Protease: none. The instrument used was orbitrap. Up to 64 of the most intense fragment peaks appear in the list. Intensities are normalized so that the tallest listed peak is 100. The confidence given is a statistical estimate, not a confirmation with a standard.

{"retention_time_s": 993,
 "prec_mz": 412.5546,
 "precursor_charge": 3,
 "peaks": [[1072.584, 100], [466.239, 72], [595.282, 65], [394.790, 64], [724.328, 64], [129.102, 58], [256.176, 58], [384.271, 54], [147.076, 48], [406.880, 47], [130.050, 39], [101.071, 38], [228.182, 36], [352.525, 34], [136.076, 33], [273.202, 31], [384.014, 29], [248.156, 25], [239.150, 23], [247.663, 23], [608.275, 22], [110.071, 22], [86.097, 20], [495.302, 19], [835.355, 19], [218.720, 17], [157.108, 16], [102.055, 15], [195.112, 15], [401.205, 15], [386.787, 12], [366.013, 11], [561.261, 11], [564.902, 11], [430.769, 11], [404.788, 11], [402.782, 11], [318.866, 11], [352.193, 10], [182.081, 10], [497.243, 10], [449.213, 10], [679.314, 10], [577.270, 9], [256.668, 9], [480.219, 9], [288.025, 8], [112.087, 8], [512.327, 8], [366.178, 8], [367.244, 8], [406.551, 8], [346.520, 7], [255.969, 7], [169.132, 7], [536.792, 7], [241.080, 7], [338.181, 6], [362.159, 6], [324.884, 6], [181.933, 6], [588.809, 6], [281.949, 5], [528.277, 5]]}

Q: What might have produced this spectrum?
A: RVKQEEQRY, 0.99

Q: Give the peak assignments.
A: y1 +Y at 182.081; y2 +R at 338.181; y3 +Q at 466.239; y4 +E at 595.282; y5 +E at 724.328; b2 +RV at 256.176; b3 +K at 384.271; b4 +Q at 512.327; b4 2+ at 256.668; y3-NH3 at 449.213; y4-H2O at 577.270; y6-NH3 at 835.355; b2-NH3 at 239.150; b3-NH3 at 367.244; b4-NH3 at 495.302; b4-H2O 2+ at 247.663; b4-NH3 2+ at 248.156; a2 at 228.182; prec-H2O 3+ at 406.551; prec-NH3 3+ at 406.880; immonium Q at 101.071; immonium E at 102.055; immonium R-NH3 at 112.087; immonium Y at 136.076

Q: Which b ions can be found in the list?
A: b2, b3 and b4.

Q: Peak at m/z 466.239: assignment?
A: m/z 466.239 = y3; the last 3 residues (QRY), charge 1+.

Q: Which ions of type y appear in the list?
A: y1, y2, y3, y4 and y5.